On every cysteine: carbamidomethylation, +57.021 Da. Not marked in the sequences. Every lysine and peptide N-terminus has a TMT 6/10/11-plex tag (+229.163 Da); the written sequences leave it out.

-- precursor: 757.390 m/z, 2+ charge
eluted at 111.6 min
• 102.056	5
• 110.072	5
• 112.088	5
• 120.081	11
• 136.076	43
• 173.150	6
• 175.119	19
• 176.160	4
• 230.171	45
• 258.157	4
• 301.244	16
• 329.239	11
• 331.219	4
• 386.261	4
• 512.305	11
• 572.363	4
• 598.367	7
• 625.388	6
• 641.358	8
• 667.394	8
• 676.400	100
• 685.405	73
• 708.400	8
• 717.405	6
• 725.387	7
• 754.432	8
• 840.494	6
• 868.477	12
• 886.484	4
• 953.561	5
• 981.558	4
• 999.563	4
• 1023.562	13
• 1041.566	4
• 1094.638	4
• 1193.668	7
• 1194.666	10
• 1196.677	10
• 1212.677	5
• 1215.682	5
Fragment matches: 175.119 y1, 329.239 b1, 386.261 b2, 258.157 y2-CH4SO, 598.367 y5-CH4SO, 840.494 y7-CH4SO, 886.484 y7-H2O, 512.305 b4-H3PO4, 625.388 b5-H3PO4, 754.432 b6-H3PO4, 868.477 b7-H3PO4, 981.558 b8-H3PO4, 1094.638 b9-H3PO4, 301.244 a1, 708.400 prec-H3PO4^2, 725.387 prec-CH4SO^2, 102.056 imm(E), 112.088 imm(R-NH3), 230.171 whole tag
Peptide matches: {"VGGS(ph)IENLLM(ox)R": "very high, 99%"}
Formula: C58[13C]4H110N16[15N]O22PS
Share of listed intensity explained: 36%
Protein match: Sorbin and SH3 domain-containing protein 1 (Sorbs1, Q62417)
Precursor neutral mass: 1512.765 Da

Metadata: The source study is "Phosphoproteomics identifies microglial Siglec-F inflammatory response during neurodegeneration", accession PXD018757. Sample from Mus musculus. Proteolysis: trypsin. Ions fragmented via HCD.